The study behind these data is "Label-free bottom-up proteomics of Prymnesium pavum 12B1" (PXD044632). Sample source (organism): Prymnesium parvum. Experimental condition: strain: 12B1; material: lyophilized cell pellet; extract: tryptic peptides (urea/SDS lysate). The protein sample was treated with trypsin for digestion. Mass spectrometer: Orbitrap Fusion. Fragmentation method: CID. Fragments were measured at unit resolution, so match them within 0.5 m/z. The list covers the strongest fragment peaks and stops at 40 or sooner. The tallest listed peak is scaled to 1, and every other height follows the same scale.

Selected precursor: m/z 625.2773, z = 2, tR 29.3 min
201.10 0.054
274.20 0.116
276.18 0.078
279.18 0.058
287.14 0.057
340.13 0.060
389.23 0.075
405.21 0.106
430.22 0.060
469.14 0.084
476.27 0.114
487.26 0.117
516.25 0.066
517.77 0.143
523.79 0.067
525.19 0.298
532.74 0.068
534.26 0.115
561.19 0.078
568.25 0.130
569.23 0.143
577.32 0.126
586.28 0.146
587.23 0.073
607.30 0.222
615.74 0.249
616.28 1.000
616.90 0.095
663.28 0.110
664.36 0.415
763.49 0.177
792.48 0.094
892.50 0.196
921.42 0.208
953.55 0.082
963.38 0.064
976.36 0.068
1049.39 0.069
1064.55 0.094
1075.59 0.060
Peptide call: SLQEEEEETR
Reliability: 0.99
Mods: none | Chemical formula: C49H80N14O24 | Monoisotopic mass: 1248.5470 Da | Precursor mass error: -5.6 ppm | Intensity explained: 44% | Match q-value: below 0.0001 | Source protein: Uncharacterized protein (AB1Y20_014840, A0AB34JZN0) | Position in protein: 6-15 | Protein's organism: Prymnesium parvum | Neutral mass: 1248.540 Da
Assignments: parent-H2O++ (616.28), y8++ (525.19), y7 (921.42), b5-H2O (569.23), y4 (534.26), y5 (663.28), y3 (405.21), y6 (792.48), y2 (276.18), b5 (587.23), y8 (1049.39), a4 (430.22), b9 (1075.59), b2 (201.10)